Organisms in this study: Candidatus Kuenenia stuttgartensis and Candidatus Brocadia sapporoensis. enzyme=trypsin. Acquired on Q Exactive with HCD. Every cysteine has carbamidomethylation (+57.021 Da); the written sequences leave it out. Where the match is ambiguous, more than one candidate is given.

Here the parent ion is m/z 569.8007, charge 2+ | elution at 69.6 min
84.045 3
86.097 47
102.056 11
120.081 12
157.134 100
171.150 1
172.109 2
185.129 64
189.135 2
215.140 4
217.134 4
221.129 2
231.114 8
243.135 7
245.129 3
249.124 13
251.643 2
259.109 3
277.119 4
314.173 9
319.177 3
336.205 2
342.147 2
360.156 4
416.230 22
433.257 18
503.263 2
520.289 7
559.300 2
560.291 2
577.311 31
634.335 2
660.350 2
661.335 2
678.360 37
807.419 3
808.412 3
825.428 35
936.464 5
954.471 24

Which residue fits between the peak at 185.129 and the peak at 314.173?
The difference is 129.044, which corresponds to glutamate (E), residue mass 129.043.

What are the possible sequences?
ALEFTGSPFR[+14.0157] 0.90

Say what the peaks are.
84.05 -> Imm-E-H2O, 86.10 -> Imm-L/I, 102.06 -> Imm-E, 120.08 -> Imm-F, 157.13 -> a2, 172.11 -> y1-NH3, 185.13 -> b2, 189.14 -> y1, 215.14 -> internal LE-CO, 217.13 -> internal PF-CO, 221.13 -> internal FT-CO, 231.11 -> internal FT-H2O, 243.14 -> internal LE, 245.13 -> internal PF, 249.12 -> internal FT, 259.11 -> internal EF-H2O, 277.12 -> internal EF, 314.17 -> b3, 319.18 -> y2-NH3, 336.21 -> y2, 416.23 -> y3-NH3, 433.26 -> y3, 503.26 -> y4-NH3, 520.29 -> y4, 559.30 -> y5-H2O, 577.31 -> y5, 660.35 -> y6-H2O, 661.34 -> y6-NH3, 678.36 -> y6, 807.42 -> y7-H2O, 825.43 -> y7, 936.46 -> y8-H2O, 954.47 -> y8